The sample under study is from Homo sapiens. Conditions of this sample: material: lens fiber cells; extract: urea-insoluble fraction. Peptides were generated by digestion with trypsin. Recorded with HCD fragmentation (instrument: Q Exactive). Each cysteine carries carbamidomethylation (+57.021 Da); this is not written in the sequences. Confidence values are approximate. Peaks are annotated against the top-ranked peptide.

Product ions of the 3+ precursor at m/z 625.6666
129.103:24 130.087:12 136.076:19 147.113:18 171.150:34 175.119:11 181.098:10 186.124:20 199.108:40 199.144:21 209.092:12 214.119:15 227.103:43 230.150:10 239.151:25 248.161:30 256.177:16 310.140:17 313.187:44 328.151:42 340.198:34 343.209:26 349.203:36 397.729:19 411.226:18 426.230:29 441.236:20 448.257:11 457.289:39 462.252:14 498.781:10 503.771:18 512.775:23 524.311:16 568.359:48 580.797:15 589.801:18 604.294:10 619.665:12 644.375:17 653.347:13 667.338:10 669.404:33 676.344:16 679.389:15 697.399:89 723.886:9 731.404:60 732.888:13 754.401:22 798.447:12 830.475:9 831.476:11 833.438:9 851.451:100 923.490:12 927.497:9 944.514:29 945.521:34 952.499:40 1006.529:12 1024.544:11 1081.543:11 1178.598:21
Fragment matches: 147.11 (y(1)), 248.16 (y(2)), 411.23 (y(3)), 524.31 (y(4)), 653.35 (y(5)), 754.40 (y(6)), 851.45 (y(7)), 426.23 (y(7)^2), 952.50 (y(8)), 1081.54 (y(9)), 1178.60 (y(10)), 589.80 (y(10)^2), 256.18 (b(2)), 343.21 (b(3)), 568.36 (b(5)), 697.40 (b(6)), 349.20 (b(6)^2), 397.73 (b(7)^2), 923.49 (b(8)), 462.25 (b(8)^2), 1024.54 (b(9)), 512.78 (b(9)^2), 676.34 (b(12)^2), 732.89 (b(13)^2), 129.10 (y(1)-H2O), 130.09 (y(1)-NH3), 230.15 (y(2)-H2O), 833.44 (y(7)-H2O), 580.80 (y(10)-H2O^2), 239.15 (b(2)-NH3), 679.39 (b(6)-H2O), 340.20 (b(6)-H2O^2), 1006.53 (b(9)-H2O), 503.77 (b(9)-H2O^2), 667.34 (b(12)-H2O^2), 723.89 (b(13)-H2O^2), 669.40 (a(6)), 619.67 (precursor-H2O^3), 181.10 (int TP-H2O), 199.11 (int TP), 209.09 (int EP-H2O), 227.10 (int EP), 310.14 (int PET-H2O), 313.19 (int SPK), 328.15 (int PET), 441.24 (int PTEL), 604.29 (int PTELY), 136.08 (imm. Y)
Suggested sequence: VRSPKEPETPTELYTK
Assignment confidence: 99%
Modifications: none; Theoretical neutral mass: 1873.9785 Da; Explained intensity: 77%; Bonds covered: 13 of 15; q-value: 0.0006; Protein: Filensin (BFSP1, Q12934); Neutral mass: 1873.978 Da; Order taken from the database: V1-R2, P4-K5